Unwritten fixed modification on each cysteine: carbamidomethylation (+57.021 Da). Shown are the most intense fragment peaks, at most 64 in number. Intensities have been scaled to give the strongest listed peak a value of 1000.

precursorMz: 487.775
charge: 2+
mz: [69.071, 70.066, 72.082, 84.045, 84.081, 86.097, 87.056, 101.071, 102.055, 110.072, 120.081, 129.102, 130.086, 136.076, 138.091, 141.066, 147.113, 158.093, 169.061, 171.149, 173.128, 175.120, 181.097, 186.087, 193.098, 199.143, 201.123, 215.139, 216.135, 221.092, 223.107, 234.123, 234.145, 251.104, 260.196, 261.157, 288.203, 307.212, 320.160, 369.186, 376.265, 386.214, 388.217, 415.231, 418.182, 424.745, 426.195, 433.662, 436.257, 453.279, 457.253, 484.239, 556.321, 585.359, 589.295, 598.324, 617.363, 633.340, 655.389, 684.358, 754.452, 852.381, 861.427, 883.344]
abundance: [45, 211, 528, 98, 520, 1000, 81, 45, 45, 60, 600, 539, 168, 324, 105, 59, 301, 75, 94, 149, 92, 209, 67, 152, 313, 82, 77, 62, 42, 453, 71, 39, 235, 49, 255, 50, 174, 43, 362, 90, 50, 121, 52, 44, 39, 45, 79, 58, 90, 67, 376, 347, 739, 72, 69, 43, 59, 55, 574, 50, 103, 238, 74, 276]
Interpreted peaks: y1+ +R 175.120, y3+ +PN 386.214, y4+ +A 457.253, y5+ +V 556.321, y6+ +V 655.389, y7+ +V 754.452, b2+ +GY 221.092, b3+ +V 320.160, y1-NH3+ 158.093, y3-NH3+ 369.186, a2+ 193.098, imm P 70.066, imm V 72.082, imm N 87.056, imm Y 136.076
Best match: GYVVVAPNR (firm)
Modified residues: none | Calculated monoisotopic mass: 973.5345 Da | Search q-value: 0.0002

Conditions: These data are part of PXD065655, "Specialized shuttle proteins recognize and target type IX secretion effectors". Organism of origin: Flavobacterium johnsoniae. Sample details: strain: CJ1827 (streptomycin-resistant derivative of ATCC 17061); material: cell lysate; medium: Casitone Yeast Extract (CYE); extract: anti-GFP co-immunoprecipitation after DSSO cross-linking. The sample was digested using trypsin. These spectra were measured on Q Exactive Plus. Multiply charged fragments may be listed at their singly charged m/z, since the data were charge-deconvoluted.